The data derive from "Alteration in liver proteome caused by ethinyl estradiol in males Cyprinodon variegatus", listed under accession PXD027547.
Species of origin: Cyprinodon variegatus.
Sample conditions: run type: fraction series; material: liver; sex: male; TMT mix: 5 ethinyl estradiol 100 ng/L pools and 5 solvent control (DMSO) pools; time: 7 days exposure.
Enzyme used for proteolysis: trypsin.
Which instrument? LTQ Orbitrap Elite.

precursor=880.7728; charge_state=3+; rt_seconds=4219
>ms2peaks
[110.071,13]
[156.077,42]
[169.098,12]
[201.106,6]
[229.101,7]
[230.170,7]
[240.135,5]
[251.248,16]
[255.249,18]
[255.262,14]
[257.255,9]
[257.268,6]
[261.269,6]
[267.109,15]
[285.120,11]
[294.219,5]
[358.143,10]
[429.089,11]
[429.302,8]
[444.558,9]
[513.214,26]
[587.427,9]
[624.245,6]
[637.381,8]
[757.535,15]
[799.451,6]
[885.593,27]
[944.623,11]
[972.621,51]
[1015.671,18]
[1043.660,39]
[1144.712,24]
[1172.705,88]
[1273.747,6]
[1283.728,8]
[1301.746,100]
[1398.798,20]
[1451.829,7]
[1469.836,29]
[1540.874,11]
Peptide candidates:
1) [TMT6plex]-K[TMT6plex]VAQSAEEPAAGQASDEPMEH [very high]
Modified residues: a TMT 6/10/11-plex tag on the N-terminus and a TMT 6/10/11-plex tag on K1
Theoretical neutral mass: 2639.2903 Da
Intensity explained: 86%
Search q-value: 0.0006
Species: Cyprinodon variegatus
Precursor neutral mass: 2639.297 Da
Matched peaks: 156.077 = y1 | 285.120 = y2 | 513.214 = y4 | 587.427 = b1 | 294.219 = b1^2+ | 757.535 = b3 | 885.593 = b4 | 972.621 = b5 | 1043.660 = b6 | 1172.705 = b7 | 1301.746 = b8 | 1398.798 = b9 | 1469.836 = b10 | 1540.874 = b11 | 799.451 = b12^2+ | 267.109 = y2-H2O | 624.245 = y5-H2O | 1283.728 = b8-H2O | 1451.829 = b10-H2O | 944.623 = a5 | 1015.671 = a6 | 1144.712 = a7 | 1273.747 = a8 | 169.098 = internal PA | 201.106 = internal PM-CO | 229.101 = internal PM | 240.135 = internal PAA | 358.143 = internal EPM | 110.071 = imm(H) | 230.170 = intact tag